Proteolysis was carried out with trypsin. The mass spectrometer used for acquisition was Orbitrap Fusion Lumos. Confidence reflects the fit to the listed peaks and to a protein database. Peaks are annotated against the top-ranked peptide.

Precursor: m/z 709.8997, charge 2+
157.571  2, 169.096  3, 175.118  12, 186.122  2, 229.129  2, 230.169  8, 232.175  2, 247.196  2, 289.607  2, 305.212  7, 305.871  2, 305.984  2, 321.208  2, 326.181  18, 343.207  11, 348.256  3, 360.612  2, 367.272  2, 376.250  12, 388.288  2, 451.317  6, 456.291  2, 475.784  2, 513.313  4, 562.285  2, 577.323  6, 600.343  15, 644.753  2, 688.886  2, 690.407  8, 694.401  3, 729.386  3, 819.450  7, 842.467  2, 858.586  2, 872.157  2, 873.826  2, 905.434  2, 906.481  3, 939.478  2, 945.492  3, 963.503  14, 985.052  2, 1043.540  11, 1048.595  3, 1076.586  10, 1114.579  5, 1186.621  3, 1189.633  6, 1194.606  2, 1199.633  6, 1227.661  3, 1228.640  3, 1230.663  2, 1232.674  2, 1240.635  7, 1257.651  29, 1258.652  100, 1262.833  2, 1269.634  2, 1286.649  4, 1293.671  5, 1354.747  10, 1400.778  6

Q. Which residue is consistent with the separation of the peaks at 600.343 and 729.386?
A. Peak-to-peak difference 129.043; matches glutamate (E), residue mass 129.043.

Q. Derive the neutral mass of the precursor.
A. By the relation M = (m/z − 1.00728) × 2, M is 1417.785 Da.

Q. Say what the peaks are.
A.
326.181 → y3-17
600.343 → y6
963.503 → b7
376.250 → b1
175.118 → y1
343.207 → y3
1043.540 → y10
1076.586 → b8
690.407 → b4
819.450 → b5
305.212 → whole tag
577.323 → b3
513.313 → y5
729.386 → y7
945.492 → b7-18
348.256 → a1
906.481 → b6
1048.595 → a8
842.467 → y8
456.291 → y4
229.129 → y2-17
939.478 → y9-17

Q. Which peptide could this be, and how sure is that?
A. {"[TMTpro]-ASNLESGIPAR": "almost certain, 99%"}